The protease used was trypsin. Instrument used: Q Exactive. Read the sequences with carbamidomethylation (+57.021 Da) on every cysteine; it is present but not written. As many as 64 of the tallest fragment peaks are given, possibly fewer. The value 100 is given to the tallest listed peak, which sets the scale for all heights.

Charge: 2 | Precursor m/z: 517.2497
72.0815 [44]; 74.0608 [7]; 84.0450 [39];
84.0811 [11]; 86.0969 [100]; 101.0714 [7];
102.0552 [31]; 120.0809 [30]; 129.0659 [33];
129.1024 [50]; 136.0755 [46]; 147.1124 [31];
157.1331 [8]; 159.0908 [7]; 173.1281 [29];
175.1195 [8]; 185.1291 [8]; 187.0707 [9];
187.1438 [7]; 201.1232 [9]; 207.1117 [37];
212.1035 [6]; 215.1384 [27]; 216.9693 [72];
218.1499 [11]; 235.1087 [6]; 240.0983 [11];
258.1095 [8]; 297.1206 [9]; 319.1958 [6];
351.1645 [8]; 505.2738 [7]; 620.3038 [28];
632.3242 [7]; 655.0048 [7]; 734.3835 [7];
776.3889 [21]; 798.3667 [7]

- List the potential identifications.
  EQGVDWTAK
ID confidence: 0.99

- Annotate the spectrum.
  72.08 = imm V | 74.06 = imm T | 84.05 = imm E-H2O | 84.08 = imm K-NH3 | 101.07 = imm Q | 102.06 = a1 | 129.10 = y1-H2O | 147.11 = y1 | 159.09 = imm W | 201.12 = y2-NH3 | 218.15 = y2 | 240.10 = b2-H2O | 258.11 = b2 | 297.12 = b3-H2O | 319.20 = y3 | 505.27 = y4 | 620.30 = y5 | 776.39 = y7